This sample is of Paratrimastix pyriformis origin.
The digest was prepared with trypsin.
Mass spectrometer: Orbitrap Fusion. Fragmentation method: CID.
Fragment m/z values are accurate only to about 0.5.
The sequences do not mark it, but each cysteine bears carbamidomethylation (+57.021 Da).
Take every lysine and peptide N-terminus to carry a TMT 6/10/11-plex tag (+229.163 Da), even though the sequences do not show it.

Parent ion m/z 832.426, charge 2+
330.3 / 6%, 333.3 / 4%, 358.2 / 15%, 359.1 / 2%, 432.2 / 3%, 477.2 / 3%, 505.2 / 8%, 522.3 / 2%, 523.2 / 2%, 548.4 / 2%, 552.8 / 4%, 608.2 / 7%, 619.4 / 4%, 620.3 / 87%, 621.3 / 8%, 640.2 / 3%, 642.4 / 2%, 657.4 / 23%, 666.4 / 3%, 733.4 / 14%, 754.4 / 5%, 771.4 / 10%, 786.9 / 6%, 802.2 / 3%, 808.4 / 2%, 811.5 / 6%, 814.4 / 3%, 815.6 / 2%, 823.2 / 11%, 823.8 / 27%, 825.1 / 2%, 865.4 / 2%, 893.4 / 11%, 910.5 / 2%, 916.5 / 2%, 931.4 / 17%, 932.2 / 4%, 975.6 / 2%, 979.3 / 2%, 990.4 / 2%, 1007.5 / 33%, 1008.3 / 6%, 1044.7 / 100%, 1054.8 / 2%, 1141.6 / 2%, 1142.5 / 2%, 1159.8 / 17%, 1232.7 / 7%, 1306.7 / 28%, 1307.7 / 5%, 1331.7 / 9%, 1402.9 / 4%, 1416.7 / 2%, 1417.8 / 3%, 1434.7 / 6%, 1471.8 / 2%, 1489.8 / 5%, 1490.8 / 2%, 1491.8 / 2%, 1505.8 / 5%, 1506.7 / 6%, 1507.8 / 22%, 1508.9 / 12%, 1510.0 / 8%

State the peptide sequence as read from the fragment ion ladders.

The neutral mass of the precursor (m/z 832.426, 2+) is 1662.837 Da.

With water plus a proton (19.018) as the starting point, the y ladder from the C-terminus reads:
y 333.3: +314.3 = a mass that would fit Q + W
y 432.2: +98.9 = V
y 657.4: +225.2 = a mass that would fit P + Q
y 771.4: +114.0 = N
y 931.4: +160.0 = C(+57.02)
y 1044.7: +113.3 = L/I
y 1159.8: +115.1 = D
y 1306.7: +146.9 = F
Step from the final y ion to the whole peptide (MH+): 357.1 = Q with the terminal +229.16

Take a proton (1.007) as the start and read the b series from the N-terminus:
b1 358.2: +357.2 = Q with the terminal +229.16
b2 505.2: +147.0 = F
b3 620.3: +115.1 = D
b4 733.4: +113.1 = L/I
b5 893.4: +160.0 = C(+57.02)
b6 1007.5: +114.1 = N
b8 1232.7: +225.2 = a mass that would fit P + Q
b9 1331.7: +99.0 = V
b10 1402.9: +71.2 = A
b11 1489.8: +86.9 = S
The whole peptide (MH+ - H2O) lies 156.0 above the last b ion, matching R

Putting the steps together: QFDLCN<gap 225.2>VASR. This is not a full sequence. L = Leu or Ile.

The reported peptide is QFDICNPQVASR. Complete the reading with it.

Gap 225.2 -> PQ (225.111)
Calculated mass 1662.835 Da; observed 1662.837 Da.

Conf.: 0.99
Peak identities:
1044.7 y9
620.3 b3
1007.5 b6
1306.7 y11
657.4 y6
931.4 y8
1159.8 y10
358.2 b1
733.4 b4
823.2 precursor-H2O 2+
893.4 b5
771.4 y7
1331.7 b9
505.2 b2
621.3 b3 M+1
1232.7 b8
330.3 a1
1008.3 b6 M+1
1489.8 b11
1307.7 y11 M+1
754.4 y7-NH3
1402.9 b10
932.2 y8 M+1
333.3 y3
432.2 y4
640.2 y6-NH3
477.2 a2
990.4 b6-NH3
1490.8 b11 M+1
865.4 a5
359.1 b1 M+1